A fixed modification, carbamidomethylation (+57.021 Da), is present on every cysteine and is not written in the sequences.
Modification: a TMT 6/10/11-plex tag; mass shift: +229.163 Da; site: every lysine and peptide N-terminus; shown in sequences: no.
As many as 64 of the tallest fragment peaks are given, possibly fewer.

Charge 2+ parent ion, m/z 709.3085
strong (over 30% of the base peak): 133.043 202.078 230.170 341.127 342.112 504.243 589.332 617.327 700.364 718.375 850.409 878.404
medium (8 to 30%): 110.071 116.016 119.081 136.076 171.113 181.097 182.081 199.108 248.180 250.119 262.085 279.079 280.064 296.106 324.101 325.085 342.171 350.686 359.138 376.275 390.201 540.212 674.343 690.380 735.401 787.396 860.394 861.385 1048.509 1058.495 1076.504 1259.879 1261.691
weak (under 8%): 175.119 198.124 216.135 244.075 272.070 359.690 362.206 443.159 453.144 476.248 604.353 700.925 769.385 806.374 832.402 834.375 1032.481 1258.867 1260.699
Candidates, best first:
* CNLTCPTCY - secure, 99%
PTMs: only the fixed ones
Elemental formula: C55[13C]4H93N14[15N]O19S3
Theoretical neutral mass: 1416.6039 Da
Precursor mass error: -1.0 ppm
Intensity explained: 74%
Cleavages seen: 8 of 8
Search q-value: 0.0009
Precursor neutral mass: 1416.602 Da
Peptide ends: one end was not made by the enzyme
Labelled peaks:
m/z 182.081: y1 +Y
m/z 342.112: y2 +C
m/z 443.159: y3 +T
m/z 540.212: y4 +P
m/z 390.201: b1 +C
m/z 504.243: b2 +N
m/z 617.327: b3 +L
m/z 718.375: b4 +T
m/z 878.404: b5 +C
m/z 1076.504: b7 +PT
m/z 324.101: y2-H2O
m/z 700.364: b4-H2O
m/z 860.394: b5-H2O
m/z 861.385: b5-NH3
m/z 1058.495: b7-H2O
m/z 362.206: a1
m/z 476.248: a2
m/z 589.332: a3
m/z 690.380: a4
m/z 850.409: a5
m/z 1048.509: a7
m/z 171.113: internal PT-CO
m/z 181.097: internal PT-H2O
m/z 199.108: internal PT
m/z 244.075: internal TC-H2O
m/z 262.085: internal TC
m/z 341.127: internal TCP-H2O
m/z 359.138: internal TCP
m/z 133.043: imm. C(cam)
m/z 136.076: imm. Y
m/z 230.170: intact tag

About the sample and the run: The sample comes from Chryseobacterium sp. P567. Experimental condition: strain: WX1; material: cells; time: 24 h; medium: doxycycline degradation medium. Cleavage enzyme: trypsin. The mass spectrometer used was Orbitrap Exploris 480, with HCD as the fragmentation method.